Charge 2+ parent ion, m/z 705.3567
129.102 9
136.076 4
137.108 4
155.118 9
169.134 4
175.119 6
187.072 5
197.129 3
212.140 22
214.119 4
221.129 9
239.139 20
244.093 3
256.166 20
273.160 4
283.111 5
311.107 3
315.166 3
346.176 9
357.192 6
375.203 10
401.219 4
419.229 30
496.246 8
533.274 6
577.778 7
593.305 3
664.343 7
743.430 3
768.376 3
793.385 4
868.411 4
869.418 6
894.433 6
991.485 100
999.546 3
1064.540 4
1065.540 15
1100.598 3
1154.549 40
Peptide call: [Delta:H(2)C(2)]-TKYPTEAAAFER
Confidence in the match: 0.65
Annotated peaks:
136.08 imm. Y
175.12 y1
214.12 AAA internal
239.14 b2-NH3
256.17 b2
401.22 b3-H2O
419.23 b3
496.25 y9^2+
577.78 y10^2+
593.31 y5
664.34 y6
793.39 y7
894.43 y8
991.49 y9
1154.55 y10

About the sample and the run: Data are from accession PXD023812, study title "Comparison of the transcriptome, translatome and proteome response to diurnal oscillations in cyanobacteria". Taxon: Synechocystis sp. PCC 6803 substr. GT-I. Recorded for this sample: strain: PCC 6803 substrain GT-I; material: cells; medium: BG-11; setting: turbidostat photobioreactor, artificial day-night light regime, 7% CO2. The protein sample was treated with trypsin for digestion. Spectra were acquired by HCD fragmentation; the instrument was Q Exactive HF.